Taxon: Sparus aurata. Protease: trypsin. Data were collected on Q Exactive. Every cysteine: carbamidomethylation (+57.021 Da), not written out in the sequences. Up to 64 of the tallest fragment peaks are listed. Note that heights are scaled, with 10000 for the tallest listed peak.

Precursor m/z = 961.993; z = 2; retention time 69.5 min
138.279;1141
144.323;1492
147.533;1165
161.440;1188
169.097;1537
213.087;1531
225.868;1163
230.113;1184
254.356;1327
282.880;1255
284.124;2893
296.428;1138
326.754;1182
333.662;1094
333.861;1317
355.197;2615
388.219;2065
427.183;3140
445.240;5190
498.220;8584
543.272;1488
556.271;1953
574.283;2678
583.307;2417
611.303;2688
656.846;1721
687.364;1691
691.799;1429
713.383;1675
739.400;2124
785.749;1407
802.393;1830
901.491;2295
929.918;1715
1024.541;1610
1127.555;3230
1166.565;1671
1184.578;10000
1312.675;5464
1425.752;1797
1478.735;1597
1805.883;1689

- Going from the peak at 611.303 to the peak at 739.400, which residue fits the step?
  The distance between the peaks is 128.097, which fits the residue mass of lysine (K), 128.095.

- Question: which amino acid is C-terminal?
  Lysine (K).

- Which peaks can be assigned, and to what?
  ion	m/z
y12	1184.58
b5	498.22
y13	1312.68
y5	445.24
y11	1127.56
internal PDVD	427.18
b3	284.12
b6	611.30
y6	574.28
a6	583.31
b7	739.40
y4	388.22
y6-H2O	556.27
y8	802.39
y14	1425.75
y13 2+	656.85
y7	687.36
y14 2+	713.38
y12-H2O	1166.57
b14	1478.74
b2	169.10
internal PD	213.09

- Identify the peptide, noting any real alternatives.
  #1 APDVDIKGPEVDIEGPSGK 0.99